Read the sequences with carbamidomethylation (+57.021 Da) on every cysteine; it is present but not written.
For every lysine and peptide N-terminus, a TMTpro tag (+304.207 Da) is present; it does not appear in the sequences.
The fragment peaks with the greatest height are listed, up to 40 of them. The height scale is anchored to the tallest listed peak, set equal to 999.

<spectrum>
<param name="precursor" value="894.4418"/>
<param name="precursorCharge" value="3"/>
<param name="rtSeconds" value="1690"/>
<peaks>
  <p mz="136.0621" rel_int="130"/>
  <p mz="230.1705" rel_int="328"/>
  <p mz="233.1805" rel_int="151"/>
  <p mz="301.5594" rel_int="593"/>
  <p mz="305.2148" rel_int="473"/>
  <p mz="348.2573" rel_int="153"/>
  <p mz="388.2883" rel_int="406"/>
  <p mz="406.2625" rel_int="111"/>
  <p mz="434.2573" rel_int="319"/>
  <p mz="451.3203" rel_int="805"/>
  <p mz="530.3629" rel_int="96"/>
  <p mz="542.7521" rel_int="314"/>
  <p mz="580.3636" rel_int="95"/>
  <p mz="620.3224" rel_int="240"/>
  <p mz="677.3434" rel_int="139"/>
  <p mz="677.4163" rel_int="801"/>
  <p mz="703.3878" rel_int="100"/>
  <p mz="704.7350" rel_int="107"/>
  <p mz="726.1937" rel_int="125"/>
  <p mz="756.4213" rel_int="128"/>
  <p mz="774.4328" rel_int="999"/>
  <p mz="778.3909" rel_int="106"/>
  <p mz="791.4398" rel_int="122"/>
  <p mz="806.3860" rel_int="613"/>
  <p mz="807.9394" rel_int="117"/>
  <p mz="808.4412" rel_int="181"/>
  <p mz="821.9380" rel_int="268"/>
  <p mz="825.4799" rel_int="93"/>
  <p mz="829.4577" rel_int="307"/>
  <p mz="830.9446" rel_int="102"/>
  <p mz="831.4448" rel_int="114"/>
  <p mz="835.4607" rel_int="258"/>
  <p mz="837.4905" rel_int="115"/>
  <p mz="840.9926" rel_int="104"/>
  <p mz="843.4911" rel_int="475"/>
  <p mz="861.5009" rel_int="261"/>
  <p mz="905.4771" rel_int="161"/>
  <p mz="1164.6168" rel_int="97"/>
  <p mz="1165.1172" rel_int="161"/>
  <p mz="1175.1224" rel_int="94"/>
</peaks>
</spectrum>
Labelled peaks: 305.2148: intact tag; 406.2625: a1; 434.2573: b1; 451.3203: y1; 580.3636: y2; 620.3224: b3; 677.3434: b4; 677.4163: y3; 778.3909: a5; 806.3860: b5; 821.9380: b10-H3PO4++; 843.4911: y5-H3PO4
Suggested sequence: EGEGEPKS(ph)THPS(ph)PEK, probability 60%; or EGEGEPKST(ph)HPS(ph)PEK, probability 35%
From protein: C-Jun-amino-terminal kinase-interacting protein 3 (Mapk8ip3, Q9ESN9)
Residues: 744-758
Protein's organism: Mus musculus

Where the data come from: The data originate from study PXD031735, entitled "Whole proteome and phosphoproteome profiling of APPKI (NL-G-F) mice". organism=Mus musculus. Recorded for this sample: material: brain. Digestion was done with trypsin. MS/MS on Q Exactive HF, fragmentation by HCD.